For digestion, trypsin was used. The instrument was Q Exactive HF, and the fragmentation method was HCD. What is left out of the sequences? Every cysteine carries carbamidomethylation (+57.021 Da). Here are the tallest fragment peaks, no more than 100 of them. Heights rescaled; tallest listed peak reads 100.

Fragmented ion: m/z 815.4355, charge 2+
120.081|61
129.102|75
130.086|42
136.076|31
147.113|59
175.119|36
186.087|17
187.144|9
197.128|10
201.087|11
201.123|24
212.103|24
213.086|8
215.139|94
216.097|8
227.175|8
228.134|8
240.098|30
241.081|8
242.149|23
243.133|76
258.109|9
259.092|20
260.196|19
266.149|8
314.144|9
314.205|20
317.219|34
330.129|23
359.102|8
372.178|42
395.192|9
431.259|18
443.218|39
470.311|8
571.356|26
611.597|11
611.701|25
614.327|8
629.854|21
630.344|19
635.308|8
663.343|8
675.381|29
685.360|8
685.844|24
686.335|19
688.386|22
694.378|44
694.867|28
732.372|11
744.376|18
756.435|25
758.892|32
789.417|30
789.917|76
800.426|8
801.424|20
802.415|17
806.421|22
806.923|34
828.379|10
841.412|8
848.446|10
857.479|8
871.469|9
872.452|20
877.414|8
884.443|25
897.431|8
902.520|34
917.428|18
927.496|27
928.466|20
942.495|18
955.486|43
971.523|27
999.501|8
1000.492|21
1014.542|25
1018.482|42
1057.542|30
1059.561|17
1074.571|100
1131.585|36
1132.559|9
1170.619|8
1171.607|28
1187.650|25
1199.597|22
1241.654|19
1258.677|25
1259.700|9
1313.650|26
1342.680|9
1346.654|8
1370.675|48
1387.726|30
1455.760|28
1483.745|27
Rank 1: IEEALGS[+27.9949]RAPFNGLK (fairly confident)
PTMs: formylation on S7; Formula: C72H116N20O23; Calculated mass: 1628.8522 Da; Bonds covered: 12 of 14; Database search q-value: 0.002; Observed mass: 1628.856 Da
Peak annotations:
- imm. F, 120.081
- y1-18, 129.102
- y1-17, 130.086
- y1, 147.113
- EA internal, 201.087
- a2, 215.139
- EE-18 internal, 241.081
- ALG internal, 242.149
- b2, 243.133
- EE internal, 259.092
- y2, 260.196
- y3, 317.219
- EEA internal, 330.129
- b3, 372.178
- y4, 431.259
- b4, 443.218
- y12^2, 629.854
- y6, 675.381
- y13-18^2, 685.360
- b13^2, 685.844
- y13^2, 694.378
- y14^2, 758.892
- p-18^2, 806.421
- p-17^2, 806.923
- b8, 884.443
- y8, 902.520
- a9, 927.496
- b9, 955.486
- y10-17, 1057.542
- y10, 1074.571
- y11-17, 1170.619
- a11, 1171.607
- y11, 1187.650
- b11, 1199.597
- y12-17, 1241.654
- y12, 1258.677
- b12, 1313.650
- a13, 1342.680
- b13, 1370.675
- y13, 1387.726
- a14, 1455.760
- b14, 1483.745